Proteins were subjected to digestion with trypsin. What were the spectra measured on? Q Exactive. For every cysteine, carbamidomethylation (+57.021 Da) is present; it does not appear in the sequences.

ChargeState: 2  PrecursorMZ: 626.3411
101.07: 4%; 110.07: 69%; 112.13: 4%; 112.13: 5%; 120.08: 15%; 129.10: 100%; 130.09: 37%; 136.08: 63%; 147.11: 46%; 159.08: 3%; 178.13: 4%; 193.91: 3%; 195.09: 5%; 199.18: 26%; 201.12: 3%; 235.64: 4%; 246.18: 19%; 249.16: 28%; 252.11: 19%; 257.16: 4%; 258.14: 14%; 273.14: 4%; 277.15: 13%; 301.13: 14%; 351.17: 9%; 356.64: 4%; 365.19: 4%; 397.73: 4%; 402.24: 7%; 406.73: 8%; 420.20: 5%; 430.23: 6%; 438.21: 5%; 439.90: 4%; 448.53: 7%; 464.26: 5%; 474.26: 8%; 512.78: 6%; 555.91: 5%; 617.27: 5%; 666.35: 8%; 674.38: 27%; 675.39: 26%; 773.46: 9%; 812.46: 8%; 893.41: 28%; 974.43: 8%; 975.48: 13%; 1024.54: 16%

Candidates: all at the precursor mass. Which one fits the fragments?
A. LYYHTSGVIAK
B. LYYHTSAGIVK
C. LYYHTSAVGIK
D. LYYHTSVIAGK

The answer is LYYHTSAGIVK, option B. b and y ions matched in the spectrum: 5 for A, 7 for B, 5 for C and 5 for D.

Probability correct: 99%
Peaks accounted for: 129.10 = y1-H2O; 110.07 = immonium H; 136.08 = immonium Y; 147.11 = y1; 130.09 = y1-NH3; 249.16 = a2; 893.41 = b8; 675.39 = y7; 246.18 = y2; 301.13 = int(YH); 277.15 = b2; 406.73 = y8(2+); 812.46 = y8; 438.21 = b8-H2O(2+); 397.73 = y8-H2O(2+); 273.14 = int(YH-CO); 159.08 = int(SA)